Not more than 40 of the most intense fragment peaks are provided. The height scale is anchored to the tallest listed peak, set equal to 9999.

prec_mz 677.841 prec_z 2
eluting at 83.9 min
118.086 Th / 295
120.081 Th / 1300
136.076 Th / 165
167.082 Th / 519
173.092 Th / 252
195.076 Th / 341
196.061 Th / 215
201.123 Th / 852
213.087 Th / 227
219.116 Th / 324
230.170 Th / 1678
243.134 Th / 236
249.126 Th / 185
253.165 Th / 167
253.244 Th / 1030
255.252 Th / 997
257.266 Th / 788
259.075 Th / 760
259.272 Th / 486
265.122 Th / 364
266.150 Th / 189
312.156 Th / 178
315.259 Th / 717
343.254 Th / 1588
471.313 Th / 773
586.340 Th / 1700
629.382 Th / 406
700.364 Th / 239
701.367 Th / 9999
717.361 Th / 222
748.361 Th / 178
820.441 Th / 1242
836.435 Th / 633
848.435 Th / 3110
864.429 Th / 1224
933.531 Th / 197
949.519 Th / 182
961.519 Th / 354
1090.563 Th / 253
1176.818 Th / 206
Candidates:
* [TMT6plex]-IQDDFIEM[Oxidation]V (99%)
Modified residues: a TMT 6/10/11-plex tag on the N-terminus and oxidation on M8; Molecular formula: C57[13C]4H96N11[15N]O20S; Explained intensity: 71%; Bond coverage: 8 of 8; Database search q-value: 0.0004; Organism: Pisum sativum; Order not shown by the fragments: none
Matched peaks:
  118.086 y1
  265.122 y2
  343.254 b1
  471.313 b2
  586.340 b3
  701.367 b4
  848.435 b5
  961.519 b6
  1090.563 b7
  201.123 y2-CH4SO
  315.259 a1
  820.441 a5
  933.531 a6
  243.134 int(IE)
  120.081 F immonium
  230.170 tag ion

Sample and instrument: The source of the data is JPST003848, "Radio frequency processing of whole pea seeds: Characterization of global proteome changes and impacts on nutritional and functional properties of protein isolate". Taxonomy: Lathyrus oleraceus subsp. oleraceus. Conditions of this sample: material: seed protein isolate. Digest: trypsin. Instrument used: Q Exactive.